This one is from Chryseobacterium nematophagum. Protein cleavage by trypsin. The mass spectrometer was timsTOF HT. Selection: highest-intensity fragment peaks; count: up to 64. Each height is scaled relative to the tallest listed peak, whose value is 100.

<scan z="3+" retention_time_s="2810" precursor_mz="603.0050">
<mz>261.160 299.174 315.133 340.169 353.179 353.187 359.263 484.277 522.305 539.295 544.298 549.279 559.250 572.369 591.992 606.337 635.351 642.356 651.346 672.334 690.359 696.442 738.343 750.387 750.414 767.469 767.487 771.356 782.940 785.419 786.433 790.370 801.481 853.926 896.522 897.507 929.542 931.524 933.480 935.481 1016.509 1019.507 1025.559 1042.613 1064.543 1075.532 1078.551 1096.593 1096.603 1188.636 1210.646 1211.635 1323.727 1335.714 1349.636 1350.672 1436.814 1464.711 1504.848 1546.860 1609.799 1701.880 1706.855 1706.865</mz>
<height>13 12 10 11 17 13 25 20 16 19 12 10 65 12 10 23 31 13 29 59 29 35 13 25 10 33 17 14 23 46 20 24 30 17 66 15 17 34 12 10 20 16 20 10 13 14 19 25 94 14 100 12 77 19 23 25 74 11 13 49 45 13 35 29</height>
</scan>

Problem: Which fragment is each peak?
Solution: y3 +IVK at 359.26, y6 +SHL at 696.44, y8 +EA at 896.52, y9 +E at 1025.56, y10 +A at 1096.60, y11 +N at 1210.65, y12 +I at 1323.73, y13 +L at 1436.81, y14++ +Q at 782.94, b4 at 484.28, y14-H2O at 1546.86, b3-H2O at 353.18, int. INA at 299.17, int. NAE at 315.13

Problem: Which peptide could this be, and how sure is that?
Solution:
#1 ELQLINAEEASHLIVK, 0.99

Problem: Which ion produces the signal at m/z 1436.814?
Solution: m/z 1436.814 is identified as y13, representing the last 13 residues (LINAEEASHLIVK), charge 1+.